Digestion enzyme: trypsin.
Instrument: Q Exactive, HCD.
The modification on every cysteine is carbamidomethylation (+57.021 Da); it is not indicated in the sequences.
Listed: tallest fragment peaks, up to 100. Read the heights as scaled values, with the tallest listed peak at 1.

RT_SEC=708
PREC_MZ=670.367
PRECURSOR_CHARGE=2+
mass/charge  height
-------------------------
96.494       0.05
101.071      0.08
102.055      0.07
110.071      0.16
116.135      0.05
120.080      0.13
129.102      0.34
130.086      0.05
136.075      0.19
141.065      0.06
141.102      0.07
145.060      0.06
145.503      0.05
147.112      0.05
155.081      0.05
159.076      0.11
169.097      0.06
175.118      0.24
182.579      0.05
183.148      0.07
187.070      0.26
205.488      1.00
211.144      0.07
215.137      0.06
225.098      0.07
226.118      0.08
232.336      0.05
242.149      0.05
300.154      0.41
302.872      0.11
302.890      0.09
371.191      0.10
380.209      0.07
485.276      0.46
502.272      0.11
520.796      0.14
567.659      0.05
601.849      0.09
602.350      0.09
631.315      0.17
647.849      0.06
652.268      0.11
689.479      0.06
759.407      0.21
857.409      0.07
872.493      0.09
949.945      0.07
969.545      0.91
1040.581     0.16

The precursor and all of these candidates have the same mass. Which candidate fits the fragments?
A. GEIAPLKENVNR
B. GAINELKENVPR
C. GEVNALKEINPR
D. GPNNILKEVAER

A. The number of matched b and y ions is 13 for A, 3 for B, 2 for C and 2 for D.

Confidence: 99%
Matched peaks:
969.545 → y8
485.276 → y8^2
300.154 → b3
187.070 → b2
175.118 → y1
759.407 → y6
631.315 → y5
1040.581 → y9
520.796 → y9^2
159.076 → a2
502.272 → y4
371.191 → b4
872.493 → y7
211.144 → int(PL)
380.209 → y6^2
102.055 → imm E
183.148 → int(PL-28)
141.102 → int(AP-28)
169.097 → int(AP)